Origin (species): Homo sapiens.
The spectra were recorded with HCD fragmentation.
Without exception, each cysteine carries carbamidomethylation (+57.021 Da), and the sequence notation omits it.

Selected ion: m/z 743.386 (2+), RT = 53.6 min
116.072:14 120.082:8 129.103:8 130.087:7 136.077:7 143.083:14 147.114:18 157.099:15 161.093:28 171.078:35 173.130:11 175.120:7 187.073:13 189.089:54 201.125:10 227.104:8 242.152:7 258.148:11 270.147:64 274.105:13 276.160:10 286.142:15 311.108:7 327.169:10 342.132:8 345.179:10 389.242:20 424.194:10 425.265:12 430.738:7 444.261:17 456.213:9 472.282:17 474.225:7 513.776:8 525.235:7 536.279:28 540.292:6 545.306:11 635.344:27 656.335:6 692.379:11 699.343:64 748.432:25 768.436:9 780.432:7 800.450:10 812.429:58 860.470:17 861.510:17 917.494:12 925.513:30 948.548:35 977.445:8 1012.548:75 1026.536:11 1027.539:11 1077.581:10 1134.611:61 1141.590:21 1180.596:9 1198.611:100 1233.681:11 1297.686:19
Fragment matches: y1 (147.114), y2 (276.160), y3 (389.242), y4 (536.279), y5 (699.343), y6 (812.429), y7 (925.513), y8 (1012.548), y9 (1141.590), y10 (1198.611), y11 (1297.686), b2 (189.089), b4 (345.179), b5 (474.225), y1-18 (129.103), y1-17 (130.087), y2-18 (258.148), y4-64 (472.282), y5-64 (635.344), y6-64 (748.432), y7-64 (861.510), y8-64 (948.548), y10-64 (1134.611), y10-18 (1180.596), y11-64 (1233.681), b2-18 (171.078), b3-18 (270.147), b4-18 (327.169), b5-18 (456.213), b7-18 (656.335), a2 (161.093), int VG (157.099), int TV-28 (173.130), int GE (187.073), int TV (201.125), int GES (274.105), int VGE (286.142), int YM(ox) (311.108), int LYM(ox) (424.194), imm. Y (136.077)
Leading candidate: STVGESLLYM(ox)LEK
Probability: 0.99
Other possibilities: none close
PTMs: oxidation on M10